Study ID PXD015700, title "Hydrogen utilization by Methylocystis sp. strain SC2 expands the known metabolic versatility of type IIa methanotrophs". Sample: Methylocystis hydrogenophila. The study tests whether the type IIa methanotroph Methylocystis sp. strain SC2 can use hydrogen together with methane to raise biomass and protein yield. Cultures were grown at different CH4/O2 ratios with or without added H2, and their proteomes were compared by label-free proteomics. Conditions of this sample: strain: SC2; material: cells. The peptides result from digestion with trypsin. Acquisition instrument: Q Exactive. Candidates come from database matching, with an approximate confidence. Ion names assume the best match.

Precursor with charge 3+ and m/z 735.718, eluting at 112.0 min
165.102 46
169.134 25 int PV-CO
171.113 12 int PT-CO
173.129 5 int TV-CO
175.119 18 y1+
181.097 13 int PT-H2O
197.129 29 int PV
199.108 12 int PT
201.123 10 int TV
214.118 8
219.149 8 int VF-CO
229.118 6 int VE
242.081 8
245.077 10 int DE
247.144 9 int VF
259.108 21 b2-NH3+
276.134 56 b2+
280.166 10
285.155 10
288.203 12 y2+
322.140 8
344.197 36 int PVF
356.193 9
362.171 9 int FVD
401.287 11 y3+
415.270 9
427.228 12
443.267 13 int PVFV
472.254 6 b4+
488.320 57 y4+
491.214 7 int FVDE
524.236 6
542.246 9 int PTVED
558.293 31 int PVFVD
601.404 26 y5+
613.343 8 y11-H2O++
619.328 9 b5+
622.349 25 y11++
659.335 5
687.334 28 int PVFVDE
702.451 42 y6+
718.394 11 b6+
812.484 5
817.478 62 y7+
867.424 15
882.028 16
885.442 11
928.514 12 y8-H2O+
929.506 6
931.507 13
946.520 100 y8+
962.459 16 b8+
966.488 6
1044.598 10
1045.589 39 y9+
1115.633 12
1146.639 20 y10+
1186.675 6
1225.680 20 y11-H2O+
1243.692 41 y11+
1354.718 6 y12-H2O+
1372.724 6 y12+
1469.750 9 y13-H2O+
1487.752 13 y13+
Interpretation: FQPVFVDEPTVEDTISILR [0.99]
Formula: C101H157N23O32; Monoisotopic mass: 2204.1365 Da; Intensity explained: 80%; Backbone bonds with an ion: 16 of 18; Measured neutral mass: 2204.132 Da